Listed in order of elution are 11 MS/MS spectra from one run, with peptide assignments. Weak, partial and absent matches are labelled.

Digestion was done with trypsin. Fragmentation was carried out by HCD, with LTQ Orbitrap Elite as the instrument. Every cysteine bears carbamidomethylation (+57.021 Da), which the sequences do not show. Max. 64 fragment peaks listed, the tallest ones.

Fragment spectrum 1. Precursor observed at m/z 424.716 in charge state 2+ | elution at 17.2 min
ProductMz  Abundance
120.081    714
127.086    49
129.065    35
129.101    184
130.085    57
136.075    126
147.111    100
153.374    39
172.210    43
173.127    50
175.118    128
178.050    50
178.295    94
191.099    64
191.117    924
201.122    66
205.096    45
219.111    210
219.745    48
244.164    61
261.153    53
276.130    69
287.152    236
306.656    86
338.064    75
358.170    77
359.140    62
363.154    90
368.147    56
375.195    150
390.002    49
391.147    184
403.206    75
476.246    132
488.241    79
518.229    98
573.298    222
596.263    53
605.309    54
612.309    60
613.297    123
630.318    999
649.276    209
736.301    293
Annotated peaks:
immonium F	120.081
y1-H2O	129.101
y1-NH3	130.085
y1	147.111
a2	191.117
internal FG	205.096
b2	219.111
y2	261.153
b3	276.130
y5(2+)	287.152
y6-H2O(2+)	306.656
y3-NH3	358.170
y3	375.195
y4	476.246
y5	573.298
y6-H2O	612.309
y6-NH3	613.297
y6	630.318
Sequences that fit:
1) AFGPTNNK: 0.99
Elemental formula: C37H57N11O12
Theoretical neutral mass: 847.4188 Da

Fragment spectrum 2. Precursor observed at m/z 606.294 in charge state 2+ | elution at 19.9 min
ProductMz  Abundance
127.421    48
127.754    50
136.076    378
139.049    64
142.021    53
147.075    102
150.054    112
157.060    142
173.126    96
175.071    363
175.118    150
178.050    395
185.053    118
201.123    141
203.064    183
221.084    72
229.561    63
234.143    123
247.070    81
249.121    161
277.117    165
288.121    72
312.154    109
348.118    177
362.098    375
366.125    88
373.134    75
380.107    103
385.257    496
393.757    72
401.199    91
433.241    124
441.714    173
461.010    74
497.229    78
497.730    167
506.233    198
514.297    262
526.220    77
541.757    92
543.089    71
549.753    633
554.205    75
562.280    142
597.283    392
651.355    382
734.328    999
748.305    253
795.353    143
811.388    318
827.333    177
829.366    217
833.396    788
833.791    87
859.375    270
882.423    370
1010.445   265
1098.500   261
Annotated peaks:
a2	173.126
y1	175.118
b2	201.123
internal SEA	288.121
b3-H2O	312.154
y3	385.257
b4	401.199
y7(2+)	441.714
y8-H2O(2+)	497.229
y8(2+)	506.233
y4	514.297
y9(2+)	549.753
p-H2O(2+)	597.283
y5	651.355
y6	811.388
b7	827.333
y7	882.423
y9	1098.500
Sequences that fit:
1) LSEACHEPLR: 0.99
Elemental formula: C50H82N16O17S
Theoretical neutral mass: 1210.5765 Da

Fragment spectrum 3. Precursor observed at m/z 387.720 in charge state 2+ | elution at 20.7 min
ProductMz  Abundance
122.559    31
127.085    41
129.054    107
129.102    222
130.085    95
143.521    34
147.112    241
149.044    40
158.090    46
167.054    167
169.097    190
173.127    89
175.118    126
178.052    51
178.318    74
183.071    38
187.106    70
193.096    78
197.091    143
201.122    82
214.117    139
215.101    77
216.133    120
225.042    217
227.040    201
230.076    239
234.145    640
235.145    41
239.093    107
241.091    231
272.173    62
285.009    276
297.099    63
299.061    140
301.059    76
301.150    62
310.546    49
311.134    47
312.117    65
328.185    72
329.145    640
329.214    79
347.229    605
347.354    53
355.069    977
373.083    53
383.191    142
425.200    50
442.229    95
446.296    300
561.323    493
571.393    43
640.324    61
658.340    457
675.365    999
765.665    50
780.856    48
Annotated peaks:
y1-H2O	129.102
y1-NH3	130.085
y1	147.112
internal LS-CO	173.127
internal DV-CO	187.106
b2-NH3	197.091
internal LS	201.122
b2	214.117
internal DV	215.101
y2-H2O	216.133
internal ND	230.076
y2	234.145
y2 isotope	235.145
a3	301.150
b3-H2O	311.134
b3-NH3	312.117
internal DVL	328.185
b3	329.145
y3-H2O	329.214
y3	347.229
internal NDVL	442.229
y4	446.296
y5	561.323
y6-NH3	658.340
y6	675.365
Sequences that fit:
1) VNDVLSK: 0.99
Elemental formula: C33H59N9O12
Theoretical neutral mass: 773.4283 Da

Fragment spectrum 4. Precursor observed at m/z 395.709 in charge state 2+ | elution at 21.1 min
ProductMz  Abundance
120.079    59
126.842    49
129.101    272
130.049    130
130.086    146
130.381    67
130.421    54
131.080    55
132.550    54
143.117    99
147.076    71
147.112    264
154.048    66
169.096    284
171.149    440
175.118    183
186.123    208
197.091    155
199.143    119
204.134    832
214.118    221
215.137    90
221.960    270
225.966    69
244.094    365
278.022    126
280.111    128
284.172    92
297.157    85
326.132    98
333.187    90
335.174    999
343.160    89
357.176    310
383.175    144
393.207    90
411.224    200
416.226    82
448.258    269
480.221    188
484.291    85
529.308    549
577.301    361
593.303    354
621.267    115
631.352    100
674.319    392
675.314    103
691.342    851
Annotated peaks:
y1-H2O	129.101
y1-NH3	130.086
y1	147.112
a2	186.123
b2-NH3	197.091
y2	204.134
b2	214.118
internal NE	244.094
b3-NH3	326.132
y3	335.174
b3	343.160
internal NEI	357.176
y4	448.258
y5	577.301
y6-NH3	674.319
y6	691.342
Sequences that fit:
1) VNEIMGK: 0.99
Elemental formula: C33H59N9O11S
Theoretical neutral mass: 789.4055 Da

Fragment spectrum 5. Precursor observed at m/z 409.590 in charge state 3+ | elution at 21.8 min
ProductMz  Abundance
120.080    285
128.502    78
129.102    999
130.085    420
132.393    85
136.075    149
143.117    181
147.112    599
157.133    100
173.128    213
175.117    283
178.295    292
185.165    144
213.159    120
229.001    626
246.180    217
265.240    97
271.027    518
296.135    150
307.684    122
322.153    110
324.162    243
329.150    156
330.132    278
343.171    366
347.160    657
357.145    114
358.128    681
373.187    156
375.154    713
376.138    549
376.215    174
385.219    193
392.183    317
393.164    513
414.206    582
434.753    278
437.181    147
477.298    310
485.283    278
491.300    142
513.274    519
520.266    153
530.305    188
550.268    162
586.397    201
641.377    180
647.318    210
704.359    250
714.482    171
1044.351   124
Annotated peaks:
y1-H2O	129.102
y1-NH3	130.085
y1	147.112
y2	246.180
b3	343.171
b7-H2O(2+)	376.215
b7(2+)	385.219
b4	414.206
b8(2+)	434.753
a5	485.283
b9(2+)	491.300
b5	513.274
y5	586.397
b6	641.377
y6	714.482
Sequences that fit:
1) RADAVKQVLVK: 0.99
Elemental formula: C54H99N17O15
Theoretical neutral mass: 1225.7507 Da

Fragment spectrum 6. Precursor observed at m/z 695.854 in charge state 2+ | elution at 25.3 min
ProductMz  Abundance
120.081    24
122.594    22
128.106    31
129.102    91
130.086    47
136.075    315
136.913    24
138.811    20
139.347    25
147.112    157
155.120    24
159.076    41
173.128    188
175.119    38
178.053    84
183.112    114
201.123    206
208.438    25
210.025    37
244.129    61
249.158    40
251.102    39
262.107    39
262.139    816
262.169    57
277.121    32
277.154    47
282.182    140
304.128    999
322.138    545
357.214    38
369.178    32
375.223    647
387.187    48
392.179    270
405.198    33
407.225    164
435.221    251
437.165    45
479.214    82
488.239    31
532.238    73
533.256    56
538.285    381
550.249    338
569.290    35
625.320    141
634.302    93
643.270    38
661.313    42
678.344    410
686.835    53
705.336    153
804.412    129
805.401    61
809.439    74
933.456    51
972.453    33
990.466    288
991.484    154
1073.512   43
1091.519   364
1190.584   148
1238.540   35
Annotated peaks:
y1-H2O	129.102
y1-NH3	130.086
y1	147.112
a2	173.128
b2-H2O	183.112
b2	201.123
b3-H2O	282.182
y3-H2O	387.187
y3	405.198
y4	533.256
b6-H2O	569.290
y5	634.302
y6	705.336
y7	804.412
y8	933.456
y9-H2O	972.453
y9	990.466
y10-H2O	1073.512
y10	1091.519
y11	1190.584
Sequences that fit:
1) VTVTGEVATQEEK: 0.99
Elemental formula: C58H99N15O24
Theoretical neutral mass: 1389.6987 Da

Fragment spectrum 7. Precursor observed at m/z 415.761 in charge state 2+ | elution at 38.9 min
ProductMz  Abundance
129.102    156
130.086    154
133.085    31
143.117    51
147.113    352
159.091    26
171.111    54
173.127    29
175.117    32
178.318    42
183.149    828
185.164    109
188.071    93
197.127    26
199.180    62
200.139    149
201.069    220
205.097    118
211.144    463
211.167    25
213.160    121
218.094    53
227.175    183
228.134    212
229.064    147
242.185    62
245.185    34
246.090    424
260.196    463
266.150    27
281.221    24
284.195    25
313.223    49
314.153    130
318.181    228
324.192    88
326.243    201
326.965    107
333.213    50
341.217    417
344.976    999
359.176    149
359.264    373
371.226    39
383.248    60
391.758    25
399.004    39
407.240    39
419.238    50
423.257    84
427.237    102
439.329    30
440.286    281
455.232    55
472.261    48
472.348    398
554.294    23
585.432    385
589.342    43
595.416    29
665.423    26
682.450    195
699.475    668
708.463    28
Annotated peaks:
y1-H2O	129.102
y1-NH3	130.086
y1	147.113
a2	218.094
b2-NH3	229.064
y2-H2O	242.185
b2	246.090
y2	260.196
internal ILV	326.243
internal NIL	341.217
b3	359.176
y3	359.264
internal ILVI	439.329
internal NILV	440.286
b4-NH3	455.232
b4	472.261
y4	472.348
y5	585.432
y6-NH3	682.450
y6	699.475
Sequences that fit:
1) MNILVIK: 0.99
Elemental formula: C38H71N9O9S
Theoretical neutral mass: 829.5095 Da

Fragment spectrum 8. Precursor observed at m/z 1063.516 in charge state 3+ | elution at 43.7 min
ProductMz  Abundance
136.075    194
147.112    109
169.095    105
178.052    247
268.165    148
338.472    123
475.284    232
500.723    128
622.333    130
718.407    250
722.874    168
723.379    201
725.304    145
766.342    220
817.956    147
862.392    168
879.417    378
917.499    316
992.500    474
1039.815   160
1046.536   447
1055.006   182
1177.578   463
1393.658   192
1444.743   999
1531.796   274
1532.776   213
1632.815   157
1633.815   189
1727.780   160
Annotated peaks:
immonium Y	136.075
y1	147.112
internal PA	169.095
internal PAV	268.165
y4	475.284
y7	718.407
y14(2+)	722.874
y14(2+) isotope	723.379
b6	766.342
b7-NH3	862.392
b7	879.417
y9	917.499
b8	992.500
y10	1046.536
y11	1177.578
b12	1393.658
y14	1444.743
y15	1531.796
y16	1632.815
y16 isotope	1633.815
b15-NH3	1727.780
Sequences that fit:
1) QEEHIELIASENYTSPAVMEAQGSVLTNK: 0.90
Elemental formula: C136H218N36O50S
Theoretical neutral mass: 3187.5343 Da

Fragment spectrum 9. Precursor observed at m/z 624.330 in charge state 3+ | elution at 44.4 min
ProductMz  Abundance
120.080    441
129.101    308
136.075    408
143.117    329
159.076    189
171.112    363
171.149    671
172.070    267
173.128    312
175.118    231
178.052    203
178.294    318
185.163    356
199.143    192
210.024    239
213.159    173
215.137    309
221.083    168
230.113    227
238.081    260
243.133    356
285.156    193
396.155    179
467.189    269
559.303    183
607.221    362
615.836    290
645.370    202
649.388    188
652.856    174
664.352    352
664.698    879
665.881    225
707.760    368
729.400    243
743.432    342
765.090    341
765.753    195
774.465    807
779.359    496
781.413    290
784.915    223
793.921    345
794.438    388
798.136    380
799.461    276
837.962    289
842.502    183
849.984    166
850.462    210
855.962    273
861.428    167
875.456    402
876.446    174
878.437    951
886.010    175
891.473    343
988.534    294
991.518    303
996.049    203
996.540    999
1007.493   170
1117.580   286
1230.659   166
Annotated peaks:
b2	172.070
y1	175.118
b3	285.156
y10(2+)	615.836
y12(2+)	729.400
y13-H2O(2+)	784.915
y13(2+)	793.921
y14(2+)	850.462
y7	875.456
y8	988.534
b9	996.540
y9	1117.580
y10	1230.659
Sequences that fit:
1) NGIEQVLEISLNEKER: 0.99
Elemental formula: C79H135N23O29
Theoretical neutral mass: 1869.9796 Da

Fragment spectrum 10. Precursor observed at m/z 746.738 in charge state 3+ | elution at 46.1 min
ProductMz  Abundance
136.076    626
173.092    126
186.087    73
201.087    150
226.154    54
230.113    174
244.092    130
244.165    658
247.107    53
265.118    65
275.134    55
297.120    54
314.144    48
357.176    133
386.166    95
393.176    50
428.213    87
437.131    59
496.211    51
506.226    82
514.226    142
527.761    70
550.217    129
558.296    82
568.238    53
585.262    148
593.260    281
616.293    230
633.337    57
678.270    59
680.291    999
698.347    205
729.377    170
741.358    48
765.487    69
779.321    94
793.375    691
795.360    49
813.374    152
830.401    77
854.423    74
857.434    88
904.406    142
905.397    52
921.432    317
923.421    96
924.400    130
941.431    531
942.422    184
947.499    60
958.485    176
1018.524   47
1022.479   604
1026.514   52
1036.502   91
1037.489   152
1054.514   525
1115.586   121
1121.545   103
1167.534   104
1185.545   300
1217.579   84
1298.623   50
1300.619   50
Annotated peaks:
immonium Y	136.076
y10(2+)	558.296
y5	633.337
b8	765.487
y8	947.499
y9	1018.524
y10	1115.586
y12-NH3	1300.619
Sequences that fit:
1) TPGLAVILVGSDPASQVYVSHK: 0.60
2) anything else: 0.40

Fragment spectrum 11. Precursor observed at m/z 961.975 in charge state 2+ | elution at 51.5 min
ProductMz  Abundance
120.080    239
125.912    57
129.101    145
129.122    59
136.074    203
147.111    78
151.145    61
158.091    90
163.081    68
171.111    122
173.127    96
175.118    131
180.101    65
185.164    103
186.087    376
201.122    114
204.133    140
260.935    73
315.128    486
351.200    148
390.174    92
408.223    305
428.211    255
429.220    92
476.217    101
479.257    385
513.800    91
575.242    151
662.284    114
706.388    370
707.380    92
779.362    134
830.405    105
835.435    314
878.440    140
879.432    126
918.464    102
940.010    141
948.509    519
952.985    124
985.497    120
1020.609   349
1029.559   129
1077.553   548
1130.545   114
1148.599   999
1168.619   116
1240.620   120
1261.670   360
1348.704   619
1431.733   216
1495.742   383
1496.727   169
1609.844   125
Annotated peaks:
immonium F	120.080
y1-H2O	129.101
y1	147.111
a2	158.091
internal GI	171.111
internal SL-CO	173.127
b2	186.087
internal SL	201.122
y2	204.133
b3	315.128
y3	351.200
y4	408.223
b4	428.211
y5	479.257
b5	575.242
b6	662.284
y8	706.388
y9	835.435
y10	948.509
p-H2O(2+)	952.985
y11	1077.553
y12	1148.599
y13	1261.670
y14	1348.704
y15-CH4SO	1431.733
y15	1495.742
Sequences that fit:
1) NAELM[Oxidation]SLAEIEGGIAGFGK: 0.99
Elemental formula: C83H135N21O29S
Theoretical neutral mass: 1921.9455 Da